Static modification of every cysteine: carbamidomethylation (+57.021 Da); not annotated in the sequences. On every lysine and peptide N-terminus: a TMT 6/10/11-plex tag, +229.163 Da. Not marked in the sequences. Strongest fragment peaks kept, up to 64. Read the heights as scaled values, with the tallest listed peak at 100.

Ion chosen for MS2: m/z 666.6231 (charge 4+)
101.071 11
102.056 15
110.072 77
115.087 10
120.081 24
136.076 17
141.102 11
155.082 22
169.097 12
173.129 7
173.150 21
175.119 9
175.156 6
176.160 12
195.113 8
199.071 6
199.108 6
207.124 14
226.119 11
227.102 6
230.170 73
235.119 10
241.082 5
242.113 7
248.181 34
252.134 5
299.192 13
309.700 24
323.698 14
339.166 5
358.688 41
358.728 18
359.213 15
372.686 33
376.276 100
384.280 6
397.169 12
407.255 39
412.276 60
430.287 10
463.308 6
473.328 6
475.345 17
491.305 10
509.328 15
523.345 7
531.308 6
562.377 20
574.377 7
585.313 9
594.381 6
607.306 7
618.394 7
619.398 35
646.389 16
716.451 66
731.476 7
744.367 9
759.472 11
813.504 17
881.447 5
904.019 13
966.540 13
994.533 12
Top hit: S[Phospho]LPHLPGTPRPTSSLPPGSVK 99%
Modified residues: phosphorylation on S1; Chemical formula: C111[13C]8H198N29[15N]2O35P; Mass error: +0.7 ppm; Precursor neutral mass: 2662.463 Da
Fragment ions:
m/z 110.072: imm(H)
m/z 155.082: int. PG
m/z 195.113: int. PP
m/z 199.108: int. TP
m/z 207.124: int. PH-CO
m/z 230.170: intact tag
m/z 235.119: int. PH
m/z 242.113: int. PGS
m/z 252.134: int. PPG
m/z 323.698: b4-H3PO4 2+
m/z 339.166: int. PPGS
m/z 358.728: y5 2+
m/z 372.686: b4 2+
m/z 376.276: y1
m/z 397.169: b1
m/z 407.255: y6 2+
m/z 412.276: b2-H3PO4
m/z 475.345: y2
m/z 509.328: b3-H3PO4
m/z 562.377: y3
m/z 607.306: b3
m/z 619.398: y4
m/z 646.389: b4-H3PO4
m/z 716.451: y5
m/z 744.367: b4
m/z 759.472: b5-H3PO4
m/z 813.504: y6
m/z 904.019: y16 2+

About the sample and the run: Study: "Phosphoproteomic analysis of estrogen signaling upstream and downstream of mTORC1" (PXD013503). Biological source: Homo sapiens. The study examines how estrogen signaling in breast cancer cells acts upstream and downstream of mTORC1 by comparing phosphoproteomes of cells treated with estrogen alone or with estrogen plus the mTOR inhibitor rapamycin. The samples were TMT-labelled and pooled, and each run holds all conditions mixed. The sample: strain: MCF-7; material: cells; mixed conditions: estrogen; estrogen plus rapamycin. What were the spectra measured on? Q Exactive.